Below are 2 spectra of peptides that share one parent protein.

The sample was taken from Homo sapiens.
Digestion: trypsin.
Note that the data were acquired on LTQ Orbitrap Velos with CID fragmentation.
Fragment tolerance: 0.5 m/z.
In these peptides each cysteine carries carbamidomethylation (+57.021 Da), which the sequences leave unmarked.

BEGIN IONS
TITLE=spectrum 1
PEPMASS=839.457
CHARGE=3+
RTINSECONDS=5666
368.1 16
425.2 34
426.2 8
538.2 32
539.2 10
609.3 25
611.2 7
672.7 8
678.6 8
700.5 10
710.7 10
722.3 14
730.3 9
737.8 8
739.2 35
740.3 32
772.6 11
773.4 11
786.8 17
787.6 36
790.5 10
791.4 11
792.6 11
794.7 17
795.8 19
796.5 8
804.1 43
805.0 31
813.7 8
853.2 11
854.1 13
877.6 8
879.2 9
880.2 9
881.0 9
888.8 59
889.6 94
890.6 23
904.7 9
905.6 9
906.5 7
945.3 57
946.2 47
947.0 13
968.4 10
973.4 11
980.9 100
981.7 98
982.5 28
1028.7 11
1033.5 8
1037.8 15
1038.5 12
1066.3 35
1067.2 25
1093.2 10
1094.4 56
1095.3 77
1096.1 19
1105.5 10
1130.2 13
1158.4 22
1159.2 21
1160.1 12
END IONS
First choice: EAGAGGLAIAVEGPSK(+4.03)AEISFEDR(+6.02)K(+4.03)
Posterior probability: 99%
Fragment matches:
  368.1 b5-H2O
  425.2 b6-H2O
  426.2 b6-H2O iso1
  538.2 b7-H2O
  539.2 b7-H2O iso1
  609.3 b8-H2O
  722.3 b9-H2O
  730.3 y21+++ or y13-H2O++
  739.2 y13++
  791.4 y6
  796.5 y24+++
  804.1 y14++
  888.8 y16++
  945.3 y17++
  980.9 b21++ or y18++
  1033.5 y8
  1037.8 y19++
  1066.3 y20++
  1094.4 y21++
  1130.2 y22++

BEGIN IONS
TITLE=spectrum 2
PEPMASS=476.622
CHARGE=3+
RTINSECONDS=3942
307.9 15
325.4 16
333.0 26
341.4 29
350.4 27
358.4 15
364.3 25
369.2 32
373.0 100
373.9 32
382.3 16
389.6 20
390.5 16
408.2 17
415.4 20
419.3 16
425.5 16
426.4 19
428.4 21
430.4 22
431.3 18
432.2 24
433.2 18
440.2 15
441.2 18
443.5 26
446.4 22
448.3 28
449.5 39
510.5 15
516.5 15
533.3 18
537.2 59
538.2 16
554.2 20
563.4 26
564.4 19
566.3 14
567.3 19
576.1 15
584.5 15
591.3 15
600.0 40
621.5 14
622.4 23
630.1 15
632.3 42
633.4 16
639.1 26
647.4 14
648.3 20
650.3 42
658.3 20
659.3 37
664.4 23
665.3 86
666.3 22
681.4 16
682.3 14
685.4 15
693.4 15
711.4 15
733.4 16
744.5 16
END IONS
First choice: R(+6.02)LTVSSLQESGLK(+4.03)
Posterior probability: 99%
Fragment matches:
  382.3 b7++
  408.2 y4
  446.4 b8++
  537.2 y5
  538.2 y5 iso1
  554.2 b10++
  563.4 b5
  650.3 b6
  665.3 y6
  666.3 y6 iso1

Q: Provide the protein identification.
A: Filamin-A (FLNA, P21333).